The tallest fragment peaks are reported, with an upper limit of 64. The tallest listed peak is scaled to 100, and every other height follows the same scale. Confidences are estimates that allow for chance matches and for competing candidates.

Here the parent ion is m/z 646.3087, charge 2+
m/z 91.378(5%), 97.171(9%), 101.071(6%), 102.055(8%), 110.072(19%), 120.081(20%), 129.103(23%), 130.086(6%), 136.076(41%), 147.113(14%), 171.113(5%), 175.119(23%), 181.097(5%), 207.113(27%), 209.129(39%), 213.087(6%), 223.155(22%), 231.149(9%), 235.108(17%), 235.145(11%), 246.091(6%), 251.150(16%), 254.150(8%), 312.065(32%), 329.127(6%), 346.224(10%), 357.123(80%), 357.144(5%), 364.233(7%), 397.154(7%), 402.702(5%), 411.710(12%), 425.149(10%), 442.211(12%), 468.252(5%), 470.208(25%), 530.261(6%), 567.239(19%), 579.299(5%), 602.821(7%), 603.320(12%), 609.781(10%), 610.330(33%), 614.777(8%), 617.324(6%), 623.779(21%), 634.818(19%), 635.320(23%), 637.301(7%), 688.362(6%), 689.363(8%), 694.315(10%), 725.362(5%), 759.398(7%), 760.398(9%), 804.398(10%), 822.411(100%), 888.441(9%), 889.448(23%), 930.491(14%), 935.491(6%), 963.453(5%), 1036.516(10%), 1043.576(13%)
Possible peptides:
1. C(nem)QLPDGSYRK | 99%
PTMs: N-ethylmaleimide on C1; Molecular formula: C55H86N16O18S; Monoisotopic mass: 1290.6027 Da; Precursor error: +0.1 ppm; Intensity explained: 41%; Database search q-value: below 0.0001; Source protein: U5 small nuclear ribonucleoprotein 200 kDa helicase (Brr2, Q9VUV9); Location: 428-437
Ions assigned: Imm-Q 101.071, y1-H2O 129.103, y1-NH3 130.086, Imm-Y 136.076, y1 147.113, a2 329.127, b2 357.123, y7-H2O^2 402.702, y7^2 411.710, a3 442.211, y8^2 468.252, b3 470.208, y5 610.330, precursor-H2O^2 637.301, y6 725.362, y7-H2O 804.398, y7 822.411, y8 935.491

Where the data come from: The sample was obtained from Drosophila melanogaster. Recorded for this sample: strain: S2R+; material: cells; genotype: control knockdown (lacZ dsRNA). Protease used: trypsin. Fragmentation: HCD; instrument: Q Exactive Plus.